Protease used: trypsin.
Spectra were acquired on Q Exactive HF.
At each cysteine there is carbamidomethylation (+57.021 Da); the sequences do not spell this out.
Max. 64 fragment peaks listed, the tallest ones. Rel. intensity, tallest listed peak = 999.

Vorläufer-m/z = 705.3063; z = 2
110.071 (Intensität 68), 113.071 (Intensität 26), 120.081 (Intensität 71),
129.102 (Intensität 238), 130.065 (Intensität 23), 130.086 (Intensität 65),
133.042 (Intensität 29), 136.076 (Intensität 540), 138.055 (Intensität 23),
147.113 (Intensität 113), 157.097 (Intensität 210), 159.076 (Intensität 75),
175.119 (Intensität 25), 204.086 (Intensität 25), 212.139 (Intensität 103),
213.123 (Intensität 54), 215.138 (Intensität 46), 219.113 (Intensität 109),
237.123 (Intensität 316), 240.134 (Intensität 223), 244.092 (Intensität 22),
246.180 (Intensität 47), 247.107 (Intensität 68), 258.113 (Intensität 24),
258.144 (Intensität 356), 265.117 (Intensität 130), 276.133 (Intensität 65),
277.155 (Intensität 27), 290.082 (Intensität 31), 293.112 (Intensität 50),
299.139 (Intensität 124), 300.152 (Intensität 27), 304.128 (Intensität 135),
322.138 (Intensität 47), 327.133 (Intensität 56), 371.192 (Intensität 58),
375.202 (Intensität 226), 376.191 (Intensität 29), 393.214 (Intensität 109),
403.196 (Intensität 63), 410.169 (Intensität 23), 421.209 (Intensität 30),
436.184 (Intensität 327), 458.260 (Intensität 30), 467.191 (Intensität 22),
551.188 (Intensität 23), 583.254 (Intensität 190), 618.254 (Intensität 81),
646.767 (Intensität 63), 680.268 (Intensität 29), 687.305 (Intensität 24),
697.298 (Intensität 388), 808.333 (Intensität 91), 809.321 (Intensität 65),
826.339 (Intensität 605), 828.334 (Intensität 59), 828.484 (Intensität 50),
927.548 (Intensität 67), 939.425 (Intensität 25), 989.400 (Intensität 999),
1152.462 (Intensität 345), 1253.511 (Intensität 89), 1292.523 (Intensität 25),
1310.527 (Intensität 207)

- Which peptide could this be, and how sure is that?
  VGTYYENFCEK - almost certain, 99%

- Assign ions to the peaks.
  y1 at 147.113 | y3 at 436.184 | y4 at 583.254 | y5 at 697.298 | y6 at 826.339 | y7 at 989.400 | y8 at 1152.462 | y9 at 1253.511 | y10 at 1310.527 | b2 at 157.097 | b3 at 258.144 | b4 at 421.209 | y1-NH3 at 130.086 | y5-NH3 at 680.268 | y6-H2O at 808.333 | y9-H2O++ at 618.254 | y10-H2O at 1292.523 | y10-H2O++ at 646.767 | b3-H2O at 240.134 | b4-H2O at 403.196 | a2 at 129.102 | a4 at 393.214 | int. GT at 159.076 | int. TY-CO at 237.123 | int. EN at 244.092 | int. TY-H2O at 247.107 | int. TY at 265.117 | int. CE at 290.082 | int. YE at 293.112 | int. YY-CO at 299.139 | int. GTY-H2O at 304.128 | int. GTY at 322.138 | int. YY at 327.133 | int. ENFC at 551.188 | imm(F) at 120.081 | imm(C(cam)) at 133.042 | imm(Y) at 136.076

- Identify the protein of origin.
  Cuticlin-1 (A0A7M7H8Z0), residues 310 to 320; number of other genes with the same peptide: 1.

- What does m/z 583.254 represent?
  At m/z 583.254: y4, corresponding to the last 4 residues (FCEK), charge 1+.

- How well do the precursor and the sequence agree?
  That is an error of +0.8 ppm, since the calculated m/z is 705.3057.

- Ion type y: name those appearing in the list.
  y1, y3, y4, y5, y6, y7, y8, y9 and y10.